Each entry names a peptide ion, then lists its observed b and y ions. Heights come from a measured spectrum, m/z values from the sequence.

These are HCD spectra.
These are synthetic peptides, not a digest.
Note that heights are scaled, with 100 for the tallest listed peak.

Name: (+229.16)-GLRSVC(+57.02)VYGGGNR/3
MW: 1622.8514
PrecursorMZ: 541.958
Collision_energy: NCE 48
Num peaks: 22
175.119 100 y1
278.692 38 b3²⁺
287.192 37 b1
289.162 5 y2
322.208 12 b4²⁺
346.183 6 y3
371.742 10 b5²⁺
400.276 38 b2
403.205 20 y4
451.758 50 b6²⁺
460.226 81 y5
501.292 21 b7²⁺
556.377 4 b3
582.823 9 b8²⁺
611.334 17 b9²⁺
623.290 70 y6
639.845 12 b10²⁺
722.358 23 y7
882.389 21 y8
902.508 4 b6
981.457 7 y9
1068.489 13 y10

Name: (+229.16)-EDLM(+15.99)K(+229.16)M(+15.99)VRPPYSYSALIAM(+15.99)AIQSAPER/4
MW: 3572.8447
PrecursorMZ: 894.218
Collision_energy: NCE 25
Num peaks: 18
401.214 100 y3
472.251 33 y4
559.283 67 y5
687.342 67 y6
791.418 100 b16³⁺
800.426 33 y7
829.113 100 b17³⁺
852.792 100 b18³⁺
871.463 67 y8
901.804 67 b19³⁺
925.483 100 b20³⁺
963.177 67 b21³⁺
1005.863 33 b22³⁺
1018.499 33 y9
1034.874 33 b23³⁺
1058.553 67 b24³⁺
1089.536 67 y10
1186.623 33 b16²⁺

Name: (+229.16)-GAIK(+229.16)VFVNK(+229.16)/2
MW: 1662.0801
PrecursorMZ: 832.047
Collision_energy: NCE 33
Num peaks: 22
287.192 14 b1
358.229 40 b2
376.276 74 y1
464.323 14 b5²⁺
471.313 54 b3
490.319 74 y2
537.857 17 b6²⁺
587.392 26 b7²⁺
589.387 35 y3
596.895 20 y6²⁺
644.413 15 b8²⁺
653.437 34 y7²⁺
688.955 24 y8²⁺
736.456 80 y4
828.571 100 b4
835.524 59 y5
927.639 58 b5
1074.708 35 b6
1173.776 36 b7
1192.782 41 y6
1287.819 28 b8
1305.866 20 y7

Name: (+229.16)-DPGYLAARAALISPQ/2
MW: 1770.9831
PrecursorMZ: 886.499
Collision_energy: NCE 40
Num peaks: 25
147.076 19 y1
244.129 55 y2
331.161 12 y3
345.197 100 b1
442.250 3 b2
499.271 7 b3
537.301 12 b8²⁺
572.819 3 b9²⁺
608.338 7 b10²⁺
662.335 18 b4
664.880 11 b11²⁺
721.422 4 b12²⁺
764.938 4 b13²⁺
775.419 17 b5
813.464 2 b14²⁺
846.456 12 b6
917.493 6 b7
926.542 2 y9
997.579 5 y10
1110.663 4 y11
1273.726 2 y12
1328.752 1 b11
1330.748 3 y13
1427.801 65 y14
1528.869 1 b13

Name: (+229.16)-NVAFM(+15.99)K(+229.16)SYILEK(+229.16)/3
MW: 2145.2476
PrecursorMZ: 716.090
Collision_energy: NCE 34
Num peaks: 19
344.213 60 b1
376.276 100 y1
443.282 60 b2
505.318 50 y2
514.319 70 b3
583.344 10 b6²⁺
618.402 70 y3
626.860 20 b7²⁺
661.387 30 b4
669.924 30 y7²⁺
708.391 50 b8²⁺
731.486 40 y4
764.934 30 b9²⁺
816.975 10 y9²⁺
821.476 20 b10²⁺
852.494 20 y10²⁺
885.997 20 b11²⁺
894.550 20 y5
981.582 20 y6

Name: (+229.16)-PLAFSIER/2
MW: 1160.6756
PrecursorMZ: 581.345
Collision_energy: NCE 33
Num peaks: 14
175.119 100 y1
304.162 4 y2
327.223 2 b1
417.246 2 y3
440.307 16 b2
504.278 4 y4
511.344 22 b3
651.346 8 y5
658.413 14 b4
722.383 9 y6
745.445 23 b5
835.467 5 y7
858.529 10 b6
987.571 18 b7

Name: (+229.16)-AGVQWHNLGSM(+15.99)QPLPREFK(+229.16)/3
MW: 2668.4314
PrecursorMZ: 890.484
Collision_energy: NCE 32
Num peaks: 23
120.081 3 Imm-F
301.207 29 b1
358.229 42 b2
376.276 40 y1
453.274 11 y5²⁺
454.751 12 b6²⁺
457.297 52 b3
511.772 34 b7²⁺
523.344 15 y2
558.342 19 y7²⁺
568.314 12 b8²⁺
585.356 100 b4
596.825 7 b9²⁺
622.372 7 y8²⁺
652.387 15 y3
771.435 46 b5
881.480 13 y13²⁺
905.541 19 y5
908.494 21 b6
1022.537 19 b7
1115.677 25 y7
1135.621 6 b8
1192.642 6 b9

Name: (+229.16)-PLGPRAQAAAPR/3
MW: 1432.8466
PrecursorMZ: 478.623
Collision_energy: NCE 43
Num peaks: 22
172.108 7 y3²⁺
175.119 87 y1
272.172 39 y2
327.223 5 b1
343.209 19 y3
375.745 15 b5²⁺
411.263 4 b6²⁺
414.246 38 y4
440.307 49 b2
469.270 12 y9²⁺
475.293 27 b7²⁺
485.283 52 y5
497.328 100 b3
497.781 19 y10²⁺
510.811 45 b8²⁺
546.330 59 b9²⁺
554.323 13 y11²⁺
581.848 20 b10²⁺
613.342 26 y6
684.379 38 y7
937.533 2 y9
1020.615 2 b8

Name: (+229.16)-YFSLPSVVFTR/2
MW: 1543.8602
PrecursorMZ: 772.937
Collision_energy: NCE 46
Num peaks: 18
175.119 73 y1
276.167 17 y2
393.234 76 b1
423.235 14 y3
522.303 11 y4
540.302 56 b2
621.372 6 y5
627.334 100 b3
708.404 5 y6
740.418 82 b4
805.457 28 y7
837.471 5 b5
918.541 7 y8
924.503 25 b6
1005.573 13 y9
1023.571 4 b7
1122.640 1 b8
1152.641 9 y10

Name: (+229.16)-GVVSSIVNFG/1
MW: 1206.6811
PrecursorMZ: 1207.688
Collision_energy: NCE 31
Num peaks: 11
223.108 1 y2
287.192 10 b1
337.151 1 y3
386.260 45 b2
485.328 54 b3
572.361 38 b4
659.393 100 b5
772.477 92 b6
871.545 67 b7
985.588 46 b8
1132.656 15 b9

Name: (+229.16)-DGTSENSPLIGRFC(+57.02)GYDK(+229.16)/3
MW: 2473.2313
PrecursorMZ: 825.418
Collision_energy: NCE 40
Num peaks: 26
345.197 34 b1
376.276 100 y1
402.219 9 b2
491.303 21 y2
503.266 13 b3
590.298 15 b4
616.308 2 y8²⁺
654.366 7 y3
711.387 17 y4
719.341 26 b5
728.883 4 b12²⁺
729.392 5 y10²⁺
777.919 7 y11²⁺
821.435 3 y12²⁺
833.384 27 b6
871.418 14 y5
878.456 4 y13²⁺
920.416 33 b7
986.493 4 y15²⁺
1017.469 5 b8
1018.487 14 y6
1049.989 9 b17²⁺
1065.528 8 y17²⁺
1130.553 14 b9
1243.637 5 b10
1554.830 3 y11

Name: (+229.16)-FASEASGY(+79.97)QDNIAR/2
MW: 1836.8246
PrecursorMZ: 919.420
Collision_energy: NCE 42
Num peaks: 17
175.119 74 y1
246.156 20 y2
359.240 14 y3
377.239 66 b1
448.276 39 b2
473.283 100 y4
535.308 25 b3
588.310 10 y5
664.350 50 b4
735.387 31 b5
822.419 19 b6
879.441 44 b7
1016.420 6 y8
1103.452 5 y9
1122.471 6 b8
1174.489 10 y10
1390.563 4 y12